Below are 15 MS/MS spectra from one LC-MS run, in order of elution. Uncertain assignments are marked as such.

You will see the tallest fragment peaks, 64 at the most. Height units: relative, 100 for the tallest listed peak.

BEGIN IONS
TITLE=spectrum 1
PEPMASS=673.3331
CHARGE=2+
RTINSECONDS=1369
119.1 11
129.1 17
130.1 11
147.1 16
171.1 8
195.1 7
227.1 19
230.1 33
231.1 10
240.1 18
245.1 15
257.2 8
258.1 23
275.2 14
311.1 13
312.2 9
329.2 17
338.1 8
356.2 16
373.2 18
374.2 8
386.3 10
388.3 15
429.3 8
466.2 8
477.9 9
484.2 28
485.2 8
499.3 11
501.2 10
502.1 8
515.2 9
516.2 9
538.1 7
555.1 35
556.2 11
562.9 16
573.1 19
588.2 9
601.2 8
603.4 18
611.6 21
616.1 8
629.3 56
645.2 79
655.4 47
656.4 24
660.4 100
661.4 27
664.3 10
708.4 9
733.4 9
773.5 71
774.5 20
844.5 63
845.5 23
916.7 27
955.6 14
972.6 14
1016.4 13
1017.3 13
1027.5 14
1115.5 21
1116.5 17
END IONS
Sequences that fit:
* EDEQALGSQLQK, probability 99%
Modified residues: none | Monoisotopic mass: 1344.6521 Da | Source protein: Myosin-7 (MYH7, P12883) | Peptide ends: one end was not made by the enzyme
Assignments:
* 129.1 = y1-H2O+
* 147.1 = y1+
* 227.1 = b2-H2O+
* 245.1 = b2+
* 257.2 = y2-H2O+
* 258.1 = y2-NH3+
* 275.2 = y2+
* 356.2 = b3-H2O+
* 374.2 = b3+
* 388.3 = y3+
* 484.2 = b4-H2O+
* 499.3 = y4-NH3+
* 502.1 = b4+
* 555.1 = b5-H2O+
* 573.1 = b5+
* 603.4 = y5+
* 660.4 = y6+
* 661.4 = y6+ isotope
* 664.3 = prec-H2O++
* 773.5 = y7+
* 774.5 = y7+ isotope
* 844.5 = y8+
* 845.5 = y8+ isotope
* 955.6 = y9-NH3+
* 972.6 = y9+

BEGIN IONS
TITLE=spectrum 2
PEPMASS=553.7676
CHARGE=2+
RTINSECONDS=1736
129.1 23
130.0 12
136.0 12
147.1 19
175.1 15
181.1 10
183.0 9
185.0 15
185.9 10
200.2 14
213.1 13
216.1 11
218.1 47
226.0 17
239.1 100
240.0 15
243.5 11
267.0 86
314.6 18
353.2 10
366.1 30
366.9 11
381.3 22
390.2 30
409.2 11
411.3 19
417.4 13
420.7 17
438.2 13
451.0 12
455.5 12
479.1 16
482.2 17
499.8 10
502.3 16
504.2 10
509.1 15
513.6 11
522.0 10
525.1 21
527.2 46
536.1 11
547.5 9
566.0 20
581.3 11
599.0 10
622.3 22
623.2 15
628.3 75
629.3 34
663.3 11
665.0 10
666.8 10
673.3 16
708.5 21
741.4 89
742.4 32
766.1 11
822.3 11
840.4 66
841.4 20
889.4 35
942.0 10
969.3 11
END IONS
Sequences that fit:
* CYVITHGDAK, probability 90%
Source protein: Myosin regulatory light chain 11 (MYL11, Q96A32)
Assignments:
* 129.1 = y1-H2O+
* 136.0 = imm Y
* 147.1 = y1+
* 218.1 = y2+
* 239.1 = a2+
* 267.0 = b2+
* 314.6 = y6++
* 366.1 = b3+
* 366.9 = b3+ isotope
* 390.2 = y4+
* 420.7 = y8++
* 479.1 = b4+
* 502.3 = y9++
* 527.2 = y5+
* 628.3 = y6+
* 629.3 = y6+ isotope
* 741.4 = y7+
* 742.4 = y7+ isotope
* 840.4 = y8+
* 841.4 = y8+ isotope
* 889.4 = b8+

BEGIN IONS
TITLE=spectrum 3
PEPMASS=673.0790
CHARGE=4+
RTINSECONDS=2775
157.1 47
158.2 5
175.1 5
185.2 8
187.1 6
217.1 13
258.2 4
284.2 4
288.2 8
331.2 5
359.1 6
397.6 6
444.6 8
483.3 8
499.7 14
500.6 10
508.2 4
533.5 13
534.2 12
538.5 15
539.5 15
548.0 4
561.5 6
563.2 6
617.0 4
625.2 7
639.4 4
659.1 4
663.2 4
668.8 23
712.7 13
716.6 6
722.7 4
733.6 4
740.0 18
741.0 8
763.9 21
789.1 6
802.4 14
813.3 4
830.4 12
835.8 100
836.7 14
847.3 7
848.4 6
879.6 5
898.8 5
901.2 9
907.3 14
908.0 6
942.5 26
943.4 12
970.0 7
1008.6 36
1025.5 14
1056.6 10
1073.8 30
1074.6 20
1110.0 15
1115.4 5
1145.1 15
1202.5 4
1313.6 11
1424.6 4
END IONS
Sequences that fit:
* AITDAAMMAEELKKEQDTSAHLER selected as M+1, probability 80%
Assignments:
* 157.1 = a2+ or y1-H2O+
* 175.1 = y1+
* 185.2 = b2+
* 258.2 = a3+
* 625.2 = y5+
* 740.0 = y19+++
* 813.3 = y7+
* 835.8 = y22+++
* 907.3 = y15++
* 942.5 = y16++
* 1056.6 = y9+
* 1073.8 = y18++
* 1313.6 = y11+

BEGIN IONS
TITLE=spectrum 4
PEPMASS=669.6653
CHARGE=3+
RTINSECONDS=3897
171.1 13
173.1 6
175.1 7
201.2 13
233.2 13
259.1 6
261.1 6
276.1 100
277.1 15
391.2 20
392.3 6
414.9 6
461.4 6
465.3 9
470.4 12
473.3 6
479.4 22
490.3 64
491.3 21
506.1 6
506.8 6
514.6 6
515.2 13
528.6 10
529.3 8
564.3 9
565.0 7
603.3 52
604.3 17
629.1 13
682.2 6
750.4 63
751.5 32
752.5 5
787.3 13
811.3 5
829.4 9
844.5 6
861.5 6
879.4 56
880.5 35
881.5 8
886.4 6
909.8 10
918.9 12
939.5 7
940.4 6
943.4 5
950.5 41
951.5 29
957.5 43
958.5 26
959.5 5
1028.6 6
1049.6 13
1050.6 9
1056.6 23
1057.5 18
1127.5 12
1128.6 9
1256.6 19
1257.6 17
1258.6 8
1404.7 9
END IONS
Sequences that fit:
* GLSEGHTFQ[+0.9840]VAEFIVDTR, probability 90%
* GLSEGHTFQVAEFIVDTR selected as M+1, probability 5%
Modified residues: deamidation on Q9 | Monoisotopic mass: 2005.9745 Da | Source protein: Filamin-C (FLNC, Q14315)
Assignments for the leading candidate:
* 171.1 = b2+
* 175.1 = y1+
* 259.1 = y2-NH3+
* 276.1 = y2+
* 391.2 = y3+
* 392.3 = y3+ isotope
* 473.3 = y4-NH3+
* 490.3 = y4+
* 491.3 = y4+ isotope
* 565.0 = b11++
* 603.3 = y5+
* 604.3 = y5+ isotope
* 629.1 = b12++
* 750.4 = y6+
* 751.5 = y6+ isotope
* 829.4 = b8+
* 861.5 = y7-H2O+
* 879.4 = y7+
* 880.5 = y7+ isotope
* 918.9 = y16++
* 950.5 = y8+
* 951.5 = y8+ isotope
* 1049.6 = y9+
* 1050.6 = y9+ isotope
* 1404.7 = b13+

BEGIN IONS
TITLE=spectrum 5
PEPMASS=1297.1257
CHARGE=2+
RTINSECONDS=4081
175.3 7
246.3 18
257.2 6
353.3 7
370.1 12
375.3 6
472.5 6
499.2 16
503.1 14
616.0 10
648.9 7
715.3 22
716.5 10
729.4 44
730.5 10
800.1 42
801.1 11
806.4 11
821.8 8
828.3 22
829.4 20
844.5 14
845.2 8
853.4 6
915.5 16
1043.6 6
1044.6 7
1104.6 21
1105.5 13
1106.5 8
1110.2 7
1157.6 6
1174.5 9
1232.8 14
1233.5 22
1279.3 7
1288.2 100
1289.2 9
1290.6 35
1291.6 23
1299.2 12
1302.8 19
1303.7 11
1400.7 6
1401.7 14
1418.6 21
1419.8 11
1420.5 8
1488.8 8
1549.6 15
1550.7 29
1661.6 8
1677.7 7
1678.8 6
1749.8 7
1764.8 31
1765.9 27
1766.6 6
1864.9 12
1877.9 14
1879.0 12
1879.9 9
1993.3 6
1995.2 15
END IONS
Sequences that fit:
* KKLETDISQ[+0.9840]MQGEMEDILQEAR, probability 75%
* KKLETDISQMQ[+0.9840]GEMEDILQEAR, probability 15%
* KKLETDISQMQGEMEDILQEAR selected as M+1, probability 5%
Source protein: Myosin-2 (MYH2, Q9UKX2)
Assignments for the leading candidate:
* 175.3 = y1+
* 246.3 = y2+
* 257.2 = b2+
* 353.3 = b3-NH3+
* 370.1 = b3+
* 375.3 = y3+
* 499.2 = b4+
* 503.1 = y4+
* 616.0 = y5+
* 715.3 = b6+
* 729.4 = y6+
* 730.5 = y6+ isotope
* 828.3 = b7+
* 844.5 = y7+
* 915.5 = b8+
* 1044.6 = b9+
* 1104.6 = y9+
* 1105.5 = y9+ isotope
* 1110.2 = b19++
* 1157.6 = b10-H2O+
* 1174.5 = b20++
* 1233.5 = y10+
* 1288.2 = prec-H2O++
* 1290.6 = y11+
* 1291.6 = y11+ isotope
* 1400.7 = y12-H2O+
* 1418.6 = y12+
* 1419.8 = y12+ isotope
* 1549.6 = y13+
* 1661.6 = y14-NH3+
* 1749.8 = b15+
* 1864.9 = b16+

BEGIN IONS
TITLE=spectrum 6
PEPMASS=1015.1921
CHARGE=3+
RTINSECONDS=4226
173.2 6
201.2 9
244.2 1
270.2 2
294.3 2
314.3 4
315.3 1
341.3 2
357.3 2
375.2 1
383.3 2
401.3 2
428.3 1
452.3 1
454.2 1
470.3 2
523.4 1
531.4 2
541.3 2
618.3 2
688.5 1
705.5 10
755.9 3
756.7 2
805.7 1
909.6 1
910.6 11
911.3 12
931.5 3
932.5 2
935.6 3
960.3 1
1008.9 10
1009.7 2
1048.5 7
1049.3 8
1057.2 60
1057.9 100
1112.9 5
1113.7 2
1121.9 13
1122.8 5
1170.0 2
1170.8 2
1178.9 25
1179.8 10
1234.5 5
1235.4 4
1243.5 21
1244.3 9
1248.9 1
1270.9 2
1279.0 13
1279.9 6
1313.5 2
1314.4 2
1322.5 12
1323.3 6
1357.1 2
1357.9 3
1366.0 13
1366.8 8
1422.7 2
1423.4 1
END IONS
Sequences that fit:
* SLLSSAENEPPVPLVSNW[+31.9898]RPPQPINNR, probability 80%
Assignments:
* 173.2 = a2+
* 201.2 = b2+
* 314.3 = b3+
* 705.5 = y18+++
* 755.9 = y12++
* 910.6 = y15++
* 931.5 = b9+
* 932.5 = b9+ isotope
* 935.6 = y8+
* 1008.9 = y17++
* 1057.2 = y18++
* 1121.9 = y19++
* 1178.9 = y20++
* 1243.5 = y21++
* 1279.0 = y22++
* 1322.5 = y23++
* 1366.0 = y24++

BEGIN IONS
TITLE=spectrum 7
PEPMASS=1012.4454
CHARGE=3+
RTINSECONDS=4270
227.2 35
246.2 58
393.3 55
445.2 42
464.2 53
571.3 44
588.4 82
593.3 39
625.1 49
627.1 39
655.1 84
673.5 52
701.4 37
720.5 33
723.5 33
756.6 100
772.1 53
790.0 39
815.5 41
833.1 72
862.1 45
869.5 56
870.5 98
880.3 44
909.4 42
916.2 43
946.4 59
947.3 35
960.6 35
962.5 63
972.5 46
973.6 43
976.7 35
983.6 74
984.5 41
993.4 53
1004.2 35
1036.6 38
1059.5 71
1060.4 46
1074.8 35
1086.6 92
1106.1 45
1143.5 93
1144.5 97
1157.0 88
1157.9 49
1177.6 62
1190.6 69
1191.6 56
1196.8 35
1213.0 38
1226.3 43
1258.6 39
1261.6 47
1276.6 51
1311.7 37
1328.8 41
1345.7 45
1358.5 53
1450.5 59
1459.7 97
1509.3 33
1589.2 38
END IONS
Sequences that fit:
* MKEEEVEALMAGQEDSN[+0.9840]GCINYEAFVK, probability 80%
Assignments:
* 246.2 = y2+
* 393.3 = y3+
* 464.2 = y4+
* 593.3 = y5+
* 870.5 = y7+
* 946.4 = b8+
* 947.3 = b8+ isotope
* 983.6 = y8+
* 984.5 = y8+ isotope
* 1059.5 = b9+
* 1060.4 = b9+ isotope
* 1086.6 = y9+
* 1143.5 = y10+
* 1190.6 = b10+
* 1191.6 = b10+ isotope
* 1258.6 = y11+
* 1261.6 = b11+
* 1345.7 = y12+

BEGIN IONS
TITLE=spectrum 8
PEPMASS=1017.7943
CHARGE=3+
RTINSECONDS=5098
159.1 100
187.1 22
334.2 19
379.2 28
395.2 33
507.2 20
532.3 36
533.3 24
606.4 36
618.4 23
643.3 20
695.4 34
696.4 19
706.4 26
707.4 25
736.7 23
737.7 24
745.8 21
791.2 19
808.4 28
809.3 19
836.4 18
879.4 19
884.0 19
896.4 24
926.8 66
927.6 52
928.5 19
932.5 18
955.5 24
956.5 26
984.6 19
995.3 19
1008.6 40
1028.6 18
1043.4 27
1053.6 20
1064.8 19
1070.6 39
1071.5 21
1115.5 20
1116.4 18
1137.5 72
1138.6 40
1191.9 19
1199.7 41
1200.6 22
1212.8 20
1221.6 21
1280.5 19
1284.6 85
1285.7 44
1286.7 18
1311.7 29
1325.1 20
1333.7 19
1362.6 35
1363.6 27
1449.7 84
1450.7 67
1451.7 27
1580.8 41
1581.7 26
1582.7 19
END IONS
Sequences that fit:
* LQHQVTEDGEFWMSYEDFIYHFTK selected as M+1, probability 99%
Modified residues: none | Monoisotopic mass: 3049.3593 Da | Source protein: Calpain-3 (CAPN3, P20807)
Assignments:
* 159.1 = imm W
* 379.2 = b3+
* 395.2 = y3+
* 507.2 = b4+
* 532.3 = y4+
* 606.4 = b5+
* 695.4 = y5+
* 696.4 = y5+ isotope
* 791.2 = y12++
* 808.4 = y6+ or a7+
* 836.4 = b7+
* 884.0 = y13++
* 926.8 = b15++
* 955.5 = y7+
* 1008.6 = b9+
* 1053.6 = y8-NH3+
* 1070.6 = y8+
* 1071.5 = y8+ isotope
* 1137.5 = b10+
* 1138.6 = b10+ isotope
* 1199.7 = y9+
* 1200.6 = y9+ isotope
* 1284.6 = b11+
* 1285.7 = b11+ isotope
* 1362.6 = y10+
* 1363.6 = y10+ isotope
* 1449.7 = y11+
* 1450.7 = y11+ isotope
* 1580.8 = y12+
* 1581.7 = y12+ isotope

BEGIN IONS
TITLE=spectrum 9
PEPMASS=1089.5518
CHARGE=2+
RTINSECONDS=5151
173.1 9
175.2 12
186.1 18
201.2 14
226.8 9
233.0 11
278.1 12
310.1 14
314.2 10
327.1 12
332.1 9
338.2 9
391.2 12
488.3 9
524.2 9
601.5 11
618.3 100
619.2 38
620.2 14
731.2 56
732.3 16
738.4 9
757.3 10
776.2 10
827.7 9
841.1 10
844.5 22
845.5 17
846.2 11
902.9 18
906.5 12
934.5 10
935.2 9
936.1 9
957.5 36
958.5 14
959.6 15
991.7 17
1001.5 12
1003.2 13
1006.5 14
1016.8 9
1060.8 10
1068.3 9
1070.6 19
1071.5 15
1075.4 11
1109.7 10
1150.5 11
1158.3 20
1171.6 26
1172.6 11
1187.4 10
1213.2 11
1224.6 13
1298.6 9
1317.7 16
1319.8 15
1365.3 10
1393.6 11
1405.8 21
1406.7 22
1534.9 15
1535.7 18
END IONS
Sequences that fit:
* ANIENTESFTLLIIPECNR selected as M+1, probability 90%
Source protein: Titin (TTN, Q8WZ42)
Assignments:
* 175.2 = y1+
* 186.1 = b2+
* 524.2 = b5-H2O+
* 618.3 = y5+
* 619.2 = y5+ isotope
* 731.2 = y6+
* 732.3 = y6+ isotope
* 844.5 = y7+
* 957.5 = y8+
* 958.5 = y8+ isotope
* 1006.5 = b9+
* 1070.6 = y9+
* 1071.5 = y9+ isotope
* 1171.6 = y10+
* 1172.6 = y10+ isotope
* 1405.8 = y12+
* 1406.7 = y12+ isotope
* 1534.9 = y13+
* 1535.7 = y13+ isotope

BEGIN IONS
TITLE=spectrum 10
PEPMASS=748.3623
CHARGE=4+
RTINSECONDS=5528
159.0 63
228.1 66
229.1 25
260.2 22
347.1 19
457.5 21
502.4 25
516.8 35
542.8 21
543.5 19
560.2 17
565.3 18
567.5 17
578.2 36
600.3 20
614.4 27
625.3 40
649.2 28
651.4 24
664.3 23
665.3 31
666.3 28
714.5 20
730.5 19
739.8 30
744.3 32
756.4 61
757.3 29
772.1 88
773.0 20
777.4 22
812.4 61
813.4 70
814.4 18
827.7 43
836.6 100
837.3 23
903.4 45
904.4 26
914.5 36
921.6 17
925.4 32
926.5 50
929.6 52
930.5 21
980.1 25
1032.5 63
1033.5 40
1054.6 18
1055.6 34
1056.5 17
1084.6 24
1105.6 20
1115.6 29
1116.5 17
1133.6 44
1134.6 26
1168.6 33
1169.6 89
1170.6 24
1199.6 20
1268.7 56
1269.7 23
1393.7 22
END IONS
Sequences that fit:
* LRPEEMFETWEDDLN[+0.9840]GIHIVAFAEK, probability 98%
Modified residues: deamidation on N15 | Monoisotopic mass: 2989.4168 Da | Source protein: Calsequestrin-2 (CASQ2, O14958)
Assignments:
* 159.0 = imm W
* 347.1 = y3+
* 516.8 = b8++
* 542.8 = y10++
* 565.3 = y5+
* 567.5 = b9++
* 600.3 = y11++
* 625.3 = b5+
* 664.3 = y6+
* 714.5 = y13++
* 744.3 = prec-H2O++++
* 756.4 = b6+
* 757.3 = b6+ isotope
* 772.1 = y14++
* 777.4 = y7+
* 836.6 = y15++
* 903.4 = b7+
* 904.4 = b7+ isotope
* 914.5 = y8+
* 929.6 = y16++
* 980.1 = y17++
* 1032.5 = b8+
* 1033.5 = b8+ isotope
* 1084.6 = y10+
* 1115.6 = b9-H2O+
* 1133.6 = b9+
* 1134.6 = b9+ isotope
* 1199.6 = y11+

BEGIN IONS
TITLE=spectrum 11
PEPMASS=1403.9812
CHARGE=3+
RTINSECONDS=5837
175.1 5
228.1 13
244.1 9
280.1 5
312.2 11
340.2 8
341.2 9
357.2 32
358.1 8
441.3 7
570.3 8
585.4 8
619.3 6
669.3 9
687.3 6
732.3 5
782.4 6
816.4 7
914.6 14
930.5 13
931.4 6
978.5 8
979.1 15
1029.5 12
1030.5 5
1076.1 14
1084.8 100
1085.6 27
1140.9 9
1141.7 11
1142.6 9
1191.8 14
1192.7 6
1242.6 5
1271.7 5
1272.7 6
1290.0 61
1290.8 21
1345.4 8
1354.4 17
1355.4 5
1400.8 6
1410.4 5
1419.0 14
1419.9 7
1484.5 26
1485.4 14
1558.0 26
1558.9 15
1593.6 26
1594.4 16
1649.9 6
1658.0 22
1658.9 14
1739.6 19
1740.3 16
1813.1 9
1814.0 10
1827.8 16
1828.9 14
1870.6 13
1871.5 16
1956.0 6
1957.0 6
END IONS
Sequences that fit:
* LNEIDFYEAFMEEPVTIPDKPN[+0.9840]SEEEIVNFVEEHR, probability 50%
Assignments:
* 175.1 = y1+
* 228.1 = b2+
* 312.2 = y2+
* 340.2 = b3-NH3+
* 357.2 = b3+
* 358.1 = b3+ isotope
* 441.3 = y3+
* 570.3 = y4+
* 585.4 = b5+
* 669.3 = y5+
* 687.3 = b11++
* 732.3 = b6+
* 816.4 = y6+
* 914.6 = b15++
* 930.5 = y7+
* 931.4 = y7+ isotope
* 979.1 = y16++
* 1029.5 = y8+
* 1030.5 = y8+ isotope
* 1076.1 = y18-H2O++
* 1084.8 = y18++
* 1141.7 = y19++
* 1191.8 = b20++
* 1242.6 = b10+
* 1271.7 = y10+
* 1290.0 = y22++
* 1400.8 = y11+
* 1410.4 = y24-H2O++
* 1419.0 = y24++
* 1484.5 = y25++ or b12-H2O+
* 1558.0 = y26++
* 1593.6 = y27++
* 1658.0 = y28++
* 1739.6 = y29++
* 1827.8 = b15+
* 1870.6 = y31++

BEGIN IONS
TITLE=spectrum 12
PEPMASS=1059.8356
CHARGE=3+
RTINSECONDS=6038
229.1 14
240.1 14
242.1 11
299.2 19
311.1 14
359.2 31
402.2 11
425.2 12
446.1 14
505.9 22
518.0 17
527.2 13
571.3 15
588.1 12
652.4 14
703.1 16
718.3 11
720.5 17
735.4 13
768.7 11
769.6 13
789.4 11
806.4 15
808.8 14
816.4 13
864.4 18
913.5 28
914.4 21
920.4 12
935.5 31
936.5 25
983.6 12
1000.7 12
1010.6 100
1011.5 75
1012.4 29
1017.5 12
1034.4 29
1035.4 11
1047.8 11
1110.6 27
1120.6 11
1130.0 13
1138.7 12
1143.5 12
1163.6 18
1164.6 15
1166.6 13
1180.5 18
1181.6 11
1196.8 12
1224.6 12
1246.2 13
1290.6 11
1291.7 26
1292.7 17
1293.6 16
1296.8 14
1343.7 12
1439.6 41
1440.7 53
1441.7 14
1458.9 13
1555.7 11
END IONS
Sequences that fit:
* NPVNYFAEVEQIAFDPSNMPPGIEASPDK selected as M+1, probability 70%
* NPVNYFAEVEQIAFDPSN[+0.9840]MPPGIEASPDK, probability 20%
Source protein: Catalase (CAT, P04040)
Assignments for the leading candidate:
* 311.1 = b3+
* 359.2 = y3+
* 425.2 = b4+
* 446.1 = y4+
* 505.9 = y10++
* 571.3 = b5-NH3+ or y11++
* 720.5 = y14++
* 735.4 = b6+
* 789.4 = b7-NH3+
* 806.4 = b7+
* 816.4 = y8+
* 913.5 = y9+
* 914.4 = y9+ isotope
* 935.5 = b8+
* 1010.6 = y10+
* 1011.5 = y10+ isotope
* 1017.5 = b9-NH3+
* 1034.4 = b9+
* 1035.4 = b9+ isotope
* 1163.6 = b10+
* 1164.6 = b10+ isotope
* 1291.7 = b11+
* 1292.7 = b11+ isotope
* 1439.6 = y14+

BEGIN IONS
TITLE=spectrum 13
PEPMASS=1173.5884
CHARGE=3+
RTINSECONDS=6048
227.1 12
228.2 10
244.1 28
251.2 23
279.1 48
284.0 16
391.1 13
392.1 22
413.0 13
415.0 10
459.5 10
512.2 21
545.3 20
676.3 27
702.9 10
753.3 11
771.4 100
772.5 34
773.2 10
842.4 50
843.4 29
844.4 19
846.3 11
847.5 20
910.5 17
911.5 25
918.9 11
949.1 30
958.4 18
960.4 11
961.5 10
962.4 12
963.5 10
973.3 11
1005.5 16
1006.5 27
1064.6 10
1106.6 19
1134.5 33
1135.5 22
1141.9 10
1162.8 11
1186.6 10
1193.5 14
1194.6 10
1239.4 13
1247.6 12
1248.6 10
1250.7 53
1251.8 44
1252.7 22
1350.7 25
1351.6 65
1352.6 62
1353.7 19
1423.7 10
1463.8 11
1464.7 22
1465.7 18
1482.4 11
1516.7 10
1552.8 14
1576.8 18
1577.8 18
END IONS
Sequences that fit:
* MFIIDKVDGDICLLNEFSITGSTYAPEGEVLK selected as M+1, probability 90%
Source protein: Sarcoplasmic/endoplasmic reticulum calcium ATPase 1 (ATP2A1, O14983)
Assignments:
* 251.2 = a2+
* 279.1 = b2+
* 392.1 = b3+
* 545.3 = y5+
* 676.3 = y13++ or b12++
* 771.4 = y7+
* 772.5 = y7+ isotope
* 842.4 = y8+
* 843.4 = y8+ isotope
* 847.5 = b7+
* 910.5 = b16++
* 962.4 = b8+ or y18-H2O++
* 1005.5 = y9+
* 1106.6 = y10+
* 1134.5 = b10+ or b20++
* 1193.5 = y11+
* 1194.6 = y11+ isotope
* 1247.6 = b11+
* 1248.6 = b11+ isotope
* 1250.7 = y12+
* 1251.8 = y12+ isotope
* 1350.7 = b12+
* 1351.6 = y13+
* 1352.6 = y13+ isotope
* 1463.8 = b13+
* 1464.7 = y14+
* 1465.7 = y14+ isotope
* 1576.8 = b14+
* 1577.8 = b14+ isotope

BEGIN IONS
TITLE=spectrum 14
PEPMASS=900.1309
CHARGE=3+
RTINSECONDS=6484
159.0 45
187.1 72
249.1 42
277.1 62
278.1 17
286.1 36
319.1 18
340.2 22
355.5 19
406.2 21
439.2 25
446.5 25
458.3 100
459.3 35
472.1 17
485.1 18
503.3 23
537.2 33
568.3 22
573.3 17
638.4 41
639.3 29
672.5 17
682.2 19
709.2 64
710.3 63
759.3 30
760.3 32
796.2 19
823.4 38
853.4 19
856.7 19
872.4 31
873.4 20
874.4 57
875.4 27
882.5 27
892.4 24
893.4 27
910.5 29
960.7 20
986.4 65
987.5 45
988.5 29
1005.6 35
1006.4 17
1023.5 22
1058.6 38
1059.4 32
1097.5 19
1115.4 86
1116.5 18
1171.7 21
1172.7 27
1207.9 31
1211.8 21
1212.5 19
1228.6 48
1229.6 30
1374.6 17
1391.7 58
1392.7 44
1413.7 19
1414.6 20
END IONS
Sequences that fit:
* YLMIEEYLTKELLALDSVDPEGR selected as M+1, probability 90%
Modified residues: none | Monoisotopic mass: 2696.3619 Da | Source protein: BAG family molecular chaperone regulator 3 (BAG3, O95817)
Assignments:
* 249.1 = a2+
* 277.1 = b2+
* 458.3 = y4+
* 459.3 = y4+ isotope
* 503.3 = b4-H2O+
* 573.3 = y5+
* 672.5 = y6+
* 759.3 = y7+
* 874.4 = y8+
* 875.4 = y8+ isotope
* 987.5 = y9+
* 988.5 = y9+ isotope
* 1058.6 = y10+
* 1059.4 = y10+ isotope
* 1171.7 = y11+
* 1413.7 = b11+ or y13+

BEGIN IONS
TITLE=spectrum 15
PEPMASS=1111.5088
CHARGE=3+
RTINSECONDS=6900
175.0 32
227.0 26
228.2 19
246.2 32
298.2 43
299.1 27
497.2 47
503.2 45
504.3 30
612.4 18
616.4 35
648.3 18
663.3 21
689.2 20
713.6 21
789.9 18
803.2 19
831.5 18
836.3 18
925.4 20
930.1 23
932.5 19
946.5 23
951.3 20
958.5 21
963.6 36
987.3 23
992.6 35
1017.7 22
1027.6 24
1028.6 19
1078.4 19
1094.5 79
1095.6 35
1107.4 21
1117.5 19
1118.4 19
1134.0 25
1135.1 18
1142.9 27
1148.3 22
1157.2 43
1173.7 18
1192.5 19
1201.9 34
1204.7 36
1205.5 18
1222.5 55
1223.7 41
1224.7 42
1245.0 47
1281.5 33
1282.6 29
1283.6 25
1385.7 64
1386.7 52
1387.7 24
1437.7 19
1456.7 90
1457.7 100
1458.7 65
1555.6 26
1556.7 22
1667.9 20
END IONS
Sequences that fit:
* LSGGDDDAAGQFFPEAAQVAYQMW[+31.9898]ELSAVAR, probability 40%
Assignments:
* 175.0 = y1+
* 246.2 = y2+
* 503.2 = y5+
* 616.4 = y6+
* 789.9 = b16++
* 930.1 = b19-H2O++
* 946.5 = y8-NH3+
* 963.6 = y8+
* 987.3 = b11+
* 1017.7 = y18-H2O++
* 1094.5 = y9+
* 1095.6 = y9+ isotope
* 1117.5 = b12-NH3+
* 1173.7 = y20++
* 1222.5 = y10+
* 1223.7 = y10+ isotope
* 1281.5 = b13+
* 1282.6 = b13+ isotope
* 1385.7 = y11+
* 1386.7 = y11+ isotope
* 1456.7 = y12+
* 1457.7 = y12+ isotope

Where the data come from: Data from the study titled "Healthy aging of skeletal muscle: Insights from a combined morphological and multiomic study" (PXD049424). The sample was prepared from Homo sapiens. Sample details: material: skeletal muscle biopsy; clinical group: healthy (no neuromuscular disorder); extract: whole tissue protein lysate, tryptic digest. Protein digestion was performed with trypsin. Data were collected with HCD fragmentation on Orbitrap Fusion Lumos. Low-resolution MS/MS; allow 0.5 m/z on fragment masses.